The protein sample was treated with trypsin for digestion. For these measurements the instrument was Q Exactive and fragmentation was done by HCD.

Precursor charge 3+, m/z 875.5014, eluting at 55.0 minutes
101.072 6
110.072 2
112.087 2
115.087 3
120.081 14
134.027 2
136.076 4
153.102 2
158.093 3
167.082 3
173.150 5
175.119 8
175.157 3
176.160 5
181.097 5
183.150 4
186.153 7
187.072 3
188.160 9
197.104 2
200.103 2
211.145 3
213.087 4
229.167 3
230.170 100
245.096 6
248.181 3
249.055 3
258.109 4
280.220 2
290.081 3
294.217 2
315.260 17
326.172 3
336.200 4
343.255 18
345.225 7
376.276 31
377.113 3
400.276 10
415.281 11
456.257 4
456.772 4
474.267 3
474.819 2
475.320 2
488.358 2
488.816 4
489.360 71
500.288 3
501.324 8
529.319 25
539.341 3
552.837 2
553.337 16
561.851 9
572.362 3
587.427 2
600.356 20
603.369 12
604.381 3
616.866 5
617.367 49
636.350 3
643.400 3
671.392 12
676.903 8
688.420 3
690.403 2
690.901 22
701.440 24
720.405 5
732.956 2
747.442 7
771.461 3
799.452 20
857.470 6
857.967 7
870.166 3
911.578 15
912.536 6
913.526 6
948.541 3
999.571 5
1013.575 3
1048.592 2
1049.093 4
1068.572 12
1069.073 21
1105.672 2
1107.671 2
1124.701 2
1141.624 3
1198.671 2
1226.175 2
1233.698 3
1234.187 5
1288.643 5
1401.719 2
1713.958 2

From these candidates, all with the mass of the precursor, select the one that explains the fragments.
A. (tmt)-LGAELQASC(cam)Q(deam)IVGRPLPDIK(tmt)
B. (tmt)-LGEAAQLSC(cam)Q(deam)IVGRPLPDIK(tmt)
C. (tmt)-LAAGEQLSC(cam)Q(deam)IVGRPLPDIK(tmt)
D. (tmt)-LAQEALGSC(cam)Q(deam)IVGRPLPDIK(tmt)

Select B ((tmt)-LGEAAQLSC(cam)Q(deam)IVGRPLPDIK(tmt)).

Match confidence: almost certain, 99%
Peak assignments: 376.276 (y1), 489.360 (y2), 701.440 (y4), 911.578 (y6), 1124.701 (y8), 913.526 (y14²⁺), 1048.592 (y17²⁺), 1141.624 (y19²⁺), 343.255 (b1), 400.276 (b2), 529.319 (b3), 600.356 (b4), 671.392 (b5), 799.452 (b6), 912.536 (b7), 999.571 (b8), 1288.643 (b10), 1401.719 (b11), 857.470 (b14²⁺), 1068.572 (b18²⁺), 1107.671 (y8-NH3), 315.260 (a1), 501.324 (a3), 572.362 (a4), 643.400 (a5), 771.461 (a6), 258.109 (internal-GEA), 326.172 (internal-LPD), 377.113 (internal-SC(cam)Q(deam)), 101.072 (imm. Q), 112.087 (imm. R-NH3), 230.170 (intact tag), 857.967 (b14²⁺ isotope), 1049.093 (y17²⁺ isotope), 1069.073 (b18²⁺ isotope)